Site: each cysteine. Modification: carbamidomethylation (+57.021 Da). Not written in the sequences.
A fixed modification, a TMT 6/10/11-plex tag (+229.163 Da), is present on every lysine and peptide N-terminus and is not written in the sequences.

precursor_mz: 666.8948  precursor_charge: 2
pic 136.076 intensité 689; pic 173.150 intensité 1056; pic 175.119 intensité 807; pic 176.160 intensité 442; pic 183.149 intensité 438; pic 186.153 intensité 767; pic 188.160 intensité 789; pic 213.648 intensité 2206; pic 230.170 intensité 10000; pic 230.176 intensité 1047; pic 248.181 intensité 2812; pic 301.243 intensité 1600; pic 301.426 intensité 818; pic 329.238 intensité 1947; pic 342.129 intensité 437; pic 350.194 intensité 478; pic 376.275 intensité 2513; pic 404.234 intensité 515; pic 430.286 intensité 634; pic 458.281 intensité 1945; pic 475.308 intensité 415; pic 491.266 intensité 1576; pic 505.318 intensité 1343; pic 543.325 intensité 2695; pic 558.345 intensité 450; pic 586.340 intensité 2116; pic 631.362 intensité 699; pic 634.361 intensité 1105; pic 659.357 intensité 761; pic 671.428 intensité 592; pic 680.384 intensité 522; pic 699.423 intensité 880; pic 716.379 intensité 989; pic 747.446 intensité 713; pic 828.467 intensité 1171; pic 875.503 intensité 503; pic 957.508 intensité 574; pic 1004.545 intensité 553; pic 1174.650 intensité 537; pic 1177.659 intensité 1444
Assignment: VEQLEEK, very strong
Mods: only the fixed ones
Error: +3.6 ppm
Explained intensity: 56%
Cleavages seen: 6 of 6
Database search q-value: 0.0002
From protein: Ciliary rootlet coiled-coil protein 2 (Crocc2, F6XLV1)
Location: 573-579
Fragment matches: 376.275 y1+; 505.318 y2+; 634.361 y3+; 747.446 y4+; 875.503 y5+; 1004.545 y6+; 329.238 b1+; 458.281 b2+; 586.340 b3+; 699.423 b4+; 828.467 b5+; 957.508 b6+; 301.243 a1+; 430.286 a2+; 558.345 a3+; 671.428 a4+; 230.170 whole tag

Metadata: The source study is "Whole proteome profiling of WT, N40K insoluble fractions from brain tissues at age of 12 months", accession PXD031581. The sample under study is from Mus musculus. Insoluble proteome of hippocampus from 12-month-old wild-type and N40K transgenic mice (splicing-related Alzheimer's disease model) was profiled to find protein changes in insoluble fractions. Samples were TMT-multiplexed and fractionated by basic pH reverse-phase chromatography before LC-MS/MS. The sample: run type: fraction series; material: hippocampus; time: 12 months of age; extract: RIPA-insoluble fraction (8 M urea, 2% SDS); tmt mix: wild type and N40K transgenic; fraction: 30. Proteolysis: trypsin. The mass spectrometer used was Q Exactive HF, with HCD as the fragmentation method.